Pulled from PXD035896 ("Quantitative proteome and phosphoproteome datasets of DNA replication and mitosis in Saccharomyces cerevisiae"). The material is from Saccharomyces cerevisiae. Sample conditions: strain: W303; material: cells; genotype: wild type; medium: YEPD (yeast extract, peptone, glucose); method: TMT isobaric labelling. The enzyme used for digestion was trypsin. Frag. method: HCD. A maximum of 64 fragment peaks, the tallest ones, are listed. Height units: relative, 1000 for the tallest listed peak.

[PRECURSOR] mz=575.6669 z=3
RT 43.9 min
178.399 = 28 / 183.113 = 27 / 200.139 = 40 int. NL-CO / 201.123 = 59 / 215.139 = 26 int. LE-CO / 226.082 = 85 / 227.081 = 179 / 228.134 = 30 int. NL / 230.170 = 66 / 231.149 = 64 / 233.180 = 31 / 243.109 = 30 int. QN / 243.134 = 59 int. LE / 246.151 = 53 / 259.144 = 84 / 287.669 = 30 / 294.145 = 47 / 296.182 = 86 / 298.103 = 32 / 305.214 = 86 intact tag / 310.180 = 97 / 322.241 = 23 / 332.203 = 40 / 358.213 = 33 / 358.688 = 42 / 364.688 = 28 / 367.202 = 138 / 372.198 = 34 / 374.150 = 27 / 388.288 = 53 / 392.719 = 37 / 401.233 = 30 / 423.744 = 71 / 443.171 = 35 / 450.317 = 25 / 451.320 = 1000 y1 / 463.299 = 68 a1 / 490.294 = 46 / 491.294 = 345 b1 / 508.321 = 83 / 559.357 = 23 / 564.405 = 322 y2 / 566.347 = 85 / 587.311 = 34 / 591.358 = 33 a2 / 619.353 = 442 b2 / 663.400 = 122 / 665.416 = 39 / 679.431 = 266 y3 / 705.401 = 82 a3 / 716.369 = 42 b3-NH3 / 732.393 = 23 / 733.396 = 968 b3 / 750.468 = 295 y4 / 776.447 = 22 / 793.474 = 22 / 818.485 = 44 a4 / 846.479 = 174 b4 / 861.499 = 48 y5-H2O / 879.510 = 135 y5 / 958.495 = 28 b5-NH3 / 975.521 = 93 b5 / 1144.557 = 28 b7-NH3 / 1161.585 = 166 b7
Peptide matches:
1) (tmtpro)-WQNLEADIK(tmtpro): 0.99
Chemical formula: C66[13C]14H127N15[15N]4O22; Intensity explained: 70%; Protein: ARS-binding factor 2, mitochondrial (ABF2, Q02486); Protein's organism: Saccharomyces cerevisiae; Observed mass: 1723.979 Da; Order not shown by the fragments: none